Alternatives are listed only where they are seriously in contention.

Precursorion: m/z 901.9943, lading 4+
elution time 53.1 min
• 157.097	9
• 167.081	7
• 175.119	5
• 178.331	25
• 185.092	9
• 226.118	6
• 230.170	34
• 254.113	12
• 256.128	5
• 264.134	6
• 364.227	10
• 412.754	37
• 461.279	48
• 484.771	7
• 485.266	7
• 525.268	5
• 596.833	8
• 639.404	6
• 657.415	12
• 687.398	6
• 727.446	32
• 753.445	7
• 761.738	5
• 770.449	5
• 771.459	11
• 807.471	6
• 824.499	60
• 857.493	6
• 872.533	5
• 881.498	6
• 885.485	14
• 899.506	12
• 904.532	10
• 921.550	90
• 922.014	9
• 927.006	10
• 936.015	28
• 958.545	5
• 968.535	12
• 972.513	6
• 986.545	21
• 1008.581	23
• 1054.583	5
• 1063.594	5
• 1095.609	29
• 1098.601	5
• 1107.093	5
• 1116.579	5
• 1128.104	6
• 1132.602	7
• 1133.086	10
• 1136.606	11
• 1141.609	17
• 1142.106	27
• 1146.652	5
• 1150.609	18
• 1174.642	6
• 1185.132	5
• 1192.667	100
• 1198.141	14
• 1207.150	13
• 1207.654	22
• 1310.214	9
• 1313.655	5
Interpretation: EGLK[+229.1629]NQSPTEAEK[+229.1629]PASSSLPSSPPPQLLTR
Certainty: 99%
Elemental formula: C151[13C]8H264N40[15N]2O52 | Monoisotopic mass: 3603.9514 Da | Mass error: -0.9 ppm | Intensity explained: 84% | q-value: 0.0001 | Protein: Nuclear pore complex protein Nup88 (NUP88, Q99567) | Position in protein: 29-58 | Neutral mass: 3603.948 Da
Interpreted peaks: y1 (175.12), y6 (727.45), y6²⁺ (364.23), y7 (824.50), y7²⁺ (412.75), y8 (921.55), y8²⁺ (461.28), y9 (1008.58), y10 (1095.61), y11 (1192.67), y11²⁺ (596.83), y23²⁺ (1310.21), b4 (657.42), b5 (771.46), b6 (899.51), b7 (986.55), b13²⁺ (936.02), b17²⁺ (1107.09), b18²⁺ (1150.61), b19²⁺ (1207.15), y7-NH3 (807.47), y8-NH3 (904.53), b4-H2O (639.40), b5-H2O (753.45), b6-H2O (881.50), b7-H2O (968.54), b7-H2O²⁺ (484.77), b7-NH3²⁺ (485.27), b13-H2O²⁺ (927.01), b18-H2O²⁺ (1141.61), b18-NH3²⁺ (1142.11), b19-H2O²⁺ (1198.14), a7 (958.55), int(SP-CO) (157.10), int(SP-H2O) (167.08), int(SP) (185.09), int(PQ) (226.12), int(PAS) (256.13), int(K[+229.1629]NQS) (687.40), int(PTEAEK[+229.1629]) (885.49), tag ion (230.17), b19²⁺ M+1 (1207.65)

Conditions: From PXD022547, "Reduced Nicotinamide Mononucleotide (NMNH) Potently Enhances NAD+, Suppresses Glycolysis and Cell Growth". Biological source: Homo sapiens. Recorded for this sample: material: cultured cells. Digestion enzyme: trypsin. MS/MS on Orbitrap Fusion Lumos, fragmentation by HCD.